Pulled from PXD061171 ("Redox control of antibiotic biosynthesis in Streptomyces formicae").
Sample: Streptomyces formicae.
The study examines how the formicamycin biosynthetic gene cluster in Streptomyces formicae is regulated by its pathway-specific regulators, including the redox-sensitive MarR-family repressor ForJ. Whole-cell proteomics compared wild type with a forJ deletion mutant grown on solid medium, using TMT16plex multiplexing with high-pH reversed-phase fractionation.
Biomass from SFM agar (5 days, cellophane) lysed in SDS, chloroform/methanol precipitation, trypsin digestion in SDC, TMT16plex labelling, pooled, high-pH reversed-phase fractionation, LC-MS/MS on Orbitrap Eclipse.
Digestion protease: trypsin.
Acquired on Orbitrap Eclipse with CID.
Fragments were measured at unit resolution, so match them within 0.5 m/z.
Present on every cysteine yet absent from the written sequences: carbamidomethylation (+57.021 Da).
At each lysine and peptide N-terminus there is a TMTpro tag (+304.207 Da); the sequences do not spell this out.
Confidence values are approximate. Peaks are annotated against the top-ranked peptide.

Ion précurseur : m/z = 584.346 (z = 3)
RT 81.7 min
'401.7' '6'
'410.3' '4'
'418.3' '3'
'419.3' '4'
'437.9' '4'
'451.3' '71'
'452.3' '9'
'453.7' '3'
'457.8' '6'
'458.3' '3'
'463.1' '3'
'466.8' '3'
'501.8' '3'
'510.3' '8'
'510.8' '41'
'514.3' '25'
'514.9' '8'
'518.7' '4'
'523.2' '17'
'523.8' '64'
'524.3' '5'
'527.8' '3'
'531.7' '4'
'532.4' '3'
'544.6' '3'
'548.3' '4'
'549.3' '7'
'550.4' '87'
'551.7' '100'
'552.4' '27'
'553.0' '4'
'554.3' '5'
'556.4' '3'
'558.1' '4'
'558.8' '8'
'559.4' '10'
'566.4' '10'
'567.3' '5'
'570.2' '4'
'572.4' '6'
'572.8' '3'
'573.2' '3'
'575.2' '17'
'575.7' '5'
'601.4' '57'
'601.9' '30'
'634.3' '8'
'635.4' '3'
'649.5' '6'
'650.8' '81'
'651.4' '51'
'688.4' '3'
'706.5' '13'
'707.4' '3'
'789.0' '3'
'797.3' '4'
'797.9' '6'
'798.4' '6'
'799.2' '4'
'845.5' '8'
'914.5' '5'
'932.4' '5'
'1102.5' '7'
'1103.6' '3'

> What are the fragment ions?
b(7)++ 551.7, y(2) 550.4, b(9)++ 650.8, y(1) 451.3, b(8)++ 601.4, b(6)-H2O++ 514.3, b(6)++ 523.2, y(4) 706.5, y(1) iso1 452.3, b(4) 845.5, b(7) 1102.5, y(3) 649.5, b(5)-H2O 914.5, b(5) 932.4, y(5)++ 410.3, b(5)++ 466.8, y(2)-H2O 532.4, b(7) iso1 1103.6, y(4)-H2O 688.4, y(4) iso1 707.4

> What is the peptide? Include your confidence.
YDYVSLGVVK (confidence 0.99)

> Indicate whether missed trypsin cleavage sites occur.
No site was missed.

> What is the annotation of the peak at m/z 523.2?
m/z 523.2 represents b(6)++, namely the first 6 residues (YDYVSL), charge 2+.